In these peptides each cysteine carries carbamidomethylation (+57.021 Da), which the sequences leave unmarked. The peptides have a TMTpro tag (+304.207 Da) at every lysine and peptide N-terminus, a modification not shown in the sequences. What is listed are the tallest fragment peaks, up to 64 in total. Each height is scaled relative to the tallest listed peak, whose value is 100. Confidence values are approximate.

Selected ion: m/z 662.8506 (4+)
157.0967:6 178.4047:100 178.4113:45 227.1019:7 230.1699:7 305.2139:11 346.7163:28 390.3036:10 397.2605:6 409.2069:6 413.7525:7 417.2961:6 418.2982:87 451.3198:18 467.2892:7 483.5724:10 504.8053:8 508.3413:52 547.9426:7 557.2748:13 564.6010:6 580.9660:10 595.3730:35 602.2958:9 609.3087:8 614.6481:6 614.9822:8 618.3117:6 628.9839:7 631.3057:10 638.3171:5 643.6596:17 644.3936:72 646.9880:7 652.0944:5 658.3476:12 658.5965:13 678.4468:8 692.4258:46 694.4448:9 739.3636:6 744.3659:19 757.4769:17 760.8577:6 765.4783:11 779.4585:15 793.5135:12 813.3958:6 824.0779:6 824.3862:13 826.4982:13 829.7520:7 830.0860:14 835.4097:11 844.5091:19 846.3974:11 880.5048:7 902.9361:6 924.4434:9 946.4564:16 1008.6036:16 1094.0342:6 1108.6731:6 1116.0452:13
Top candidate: IPEISIQDMTAQVTSPSGK and a calcium ion in place of two protons (+37.947 Da), position not fixed by the fragments
Confidence in the match: good
Close rivals: none
Taxon: Homo sapiens
Ions assigned:
b1 418.2982
b3 644.3936
y2 508.3413
y4 692.4258
y3 595.3730
y4^2+ 346.7163
b5 844.5091
y1 451.3198
b4 757.4769
y15^2+ 946.4564
y5 779.4585
prec-NH3^4+ 658.5965
b5-H2O 826.4982
y18^2+ 1116.0452
prec-H2O^4+ 658.3476
y13^2+ 846.3974
tag ion 305.2139
a1 390.3036
int. PE 227.1019
y6 880.5048
y14^2+ 902.9361

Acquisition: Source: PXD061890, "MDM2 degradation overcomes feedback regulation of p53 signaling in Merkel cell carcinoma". The sample was taken from Homo sapiens. The protein sample was treated with trypsin for digestion. Data were collected with HCD fragmentation on Orbitrap Fusion Lumos.